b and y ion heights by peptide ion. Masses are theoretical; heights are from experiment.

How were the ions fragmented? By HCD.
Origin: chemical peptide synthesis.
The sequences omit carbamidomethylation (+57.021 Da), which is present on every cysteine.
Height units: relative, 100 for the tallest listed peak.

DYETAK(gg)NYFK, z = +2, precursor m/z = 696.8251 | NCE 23
147.113 (20) "y1"
279.098 (59) "b2"
294.181 (23) "y2"
408.140 (45) "b3"
442.735 (1) "y6^2"
457.245 (11) "y3"
493.259 (9) "y7^2"
509.188 (20) "b4"
557.780 (45) "y8^2"
571.287 (32) "y4"
580.225 (10) "b5"
639.312 (24) "y9^2"
813.425 (49) "y5"
822.363 (15) "b6"
884.462 (54) "y6"
936.406 (4) "b7"
985.510 (100) "y7"
1099.469 (11) "b8"
1114.553 (53) "y8"
1246.537 (14) "b9"

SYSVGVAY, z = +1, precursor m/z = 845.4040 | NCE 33
182.081 (35) "y1"
251.103 (100) "b2"
253.118 (83) "y2"
338.135 (98) "b3"
494.225 (43) "b5"
593.293 (15) "b6"
664.330 (13) "b7"

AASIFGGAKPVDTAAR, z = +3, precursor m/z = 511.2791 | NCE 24
143.081 (15) "b2"
230.114 (9) "b3"
343.198 (3) "b4"
365.198 (7) "y7^2"
418.241 (4) "y4"
429.246 (2) "y8^2"
490.266 (1) "b5"
493.275 (6) "y10^2"
521.786 (47) "y11^2"
533.268 (3) "y5"
595.320 (100) "y12^2"
651.862 (13) "y13^2"
695.378 (58) "y14^2"
729.389 (12) "y7"
730.896 (6) "y15^2"

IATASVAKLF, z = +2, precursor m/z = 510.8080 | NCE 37
166.086 (60) "y1"
185.128 (100) "b2"
279.170 (23) "y2"
286.176 (22) "b3"
289.189 (1) "y5^2"
357.213 (2) "b4"
368.224 (3) "y7^2"
407.265 (50) "y3"
454.266 (2) "y9^2"
478.302 (46) "y4"
577.371 (12) "y5"
614.351 (1) "b7"
664.403 (29) "y6"
735.440 (10) "y7"
742.446 (12) "b8"
836.488 (9) "y8"
907.525 (8) "y9"

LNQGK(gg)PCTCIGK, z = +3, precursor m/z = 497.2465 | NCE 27
147.113 (8) "y1"
204.134 (11) "y2"
228.134 (18) "b2"
317.218 (4) "y3"
328.180 (6) "b5^2"
356.193 (5) "b3"
413.214 (6) "b4"
418.194 (84) "y7^2"
477.249 (10) "y4"
539.263 (8) "y8^2"
567.773 (8) "y9^2"
578.297 (20) "y5"
631.803 (12) "y10^2"
655.352 (13) "b5"
688.824 (22) "y11^2"
738.327 (12) "y6"
835.380 (100) "y7"
1134.539 (4) "y9"

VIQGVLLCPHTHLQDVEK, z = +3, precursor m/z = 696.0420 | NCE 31
147.113 (35) "y1"
213.160 (60) "b2"
276.155 (26) "y2"
341.218 (22) "b3"
375.224 (34) "y3"
398.240 (28) "b4"
490.251 (16) "y4"
497.308 (6) "b5"
553.783 (22) "y9^2"
602.309 (58) "y10^2"
618.309 (14) "y5"
682.325 (63) "y11^2"
731.393 (16) "y6"
738.867 (50) "y12^2"
795.409 (84) "y13^2"
844.943 (15) "y14^2"
868.452 (23) "y7"
873.454 (100) "y15^2"
937.483 (20) "y16^2"
969.500 (23) "y8"
970.507 (7) "b17^2"
1106.559 (15) "y9"
1203.612 (67) "y10"
1363.642 (20) "y11"

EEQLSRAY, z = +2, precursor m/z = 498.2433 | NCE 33
182.081 (17) "y1"
253.118 (6) "y2"
259.092 (6) "b2"
387.151 (4) "b3"
409.219 (16) "y3"
496.251 (100) "y4"
609.336 (67) "y5"
737.394 (39) "y6"
743.368 (2) "b6"
814.405 (1) "b7"
866.437 (3) "y7"

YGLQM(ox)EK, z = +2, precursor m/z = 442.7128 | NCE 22
147.113 (10) "y1"
221.092 (63) "b2"
276.155 (5) "y2"
332.670 (30) "y5^2"
334.176 (14) "b3"
361.181 (5) "y6^2"
423.191 (21) "y3"
462.235 (5) "b4"
551.249 (43) "y4"
664.333 (48) "y5"
721.355 (100) "y6"
738.313 (3) "b6"